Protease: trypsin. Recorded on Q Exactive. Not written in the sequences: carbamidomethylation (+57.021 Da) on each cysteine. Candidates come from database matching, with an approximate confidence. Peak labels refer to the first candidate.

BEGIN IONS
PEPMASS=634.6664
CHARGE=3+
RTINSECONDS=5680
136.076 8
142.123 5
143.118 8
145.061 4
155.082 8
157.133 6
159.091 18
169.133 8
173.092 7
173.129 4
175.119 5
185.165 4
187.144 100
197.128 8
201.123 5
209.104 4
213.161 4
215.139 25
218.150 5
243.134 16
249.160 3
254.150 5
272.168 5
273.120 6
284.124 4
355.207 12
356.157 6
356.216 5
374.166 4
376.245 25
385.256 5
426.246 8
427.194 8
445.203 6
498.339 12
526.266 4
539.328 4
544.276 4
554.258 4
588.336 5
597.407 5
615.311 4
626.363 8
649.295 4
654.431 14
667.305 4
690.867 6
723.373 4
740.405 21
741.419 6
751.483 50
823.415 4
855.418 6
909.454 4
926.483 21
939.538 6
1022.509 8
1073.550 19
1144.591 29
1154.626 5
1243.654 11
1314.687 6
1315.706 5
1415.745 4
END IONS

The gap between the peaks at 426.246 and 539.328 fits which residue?
Gap: 113.082 | Match: leucine or isoleucine (L/I) | Residue mass: 113.084

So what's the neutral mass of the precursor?
The expression (m/z − 1.00728) × 3 evaluates to 1900.977 Da.

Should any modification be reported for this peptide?
No, none.

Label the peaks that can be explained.
145.061 (int. SG); 155.082 (int. TA-H2O); 159.091 (immonium W); 173.092 (int. TA); 187.144 (a2); 197.128 (b2-H2O); 201.123 (y2-NH3); 209.104 (int. AH); 215.139 (b2); 218.150 (y2); 273.120 (int. SGQ); 355.207 (y3); 374.166 (int. SGQT); 426.246 (y4); 539.328 (y5); 626.363 (y6); 723.373 (y7-NH3); 740.405 (y7); 909.454 (y8-NH3); 926.483 (y8); 1073.550 (y9); 1144.591 (y10); 1243.654 (y11); 1314.687 (y12); 1415.745 (y13)

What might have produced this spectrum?
TLSGQTAVAFWNSLAHAK
Estimated probability: 99%

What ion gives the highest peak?
The peak at m/z 187.144 is assigned to a2, which represents the first 2 residues (TL), charge 1+, minus CO.

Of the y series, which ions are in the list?
y2, y3, y4, y5, y6, y7, y8, y9, y10, y11, y12 and y13.

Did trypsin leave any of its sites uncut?
No missed cleavages.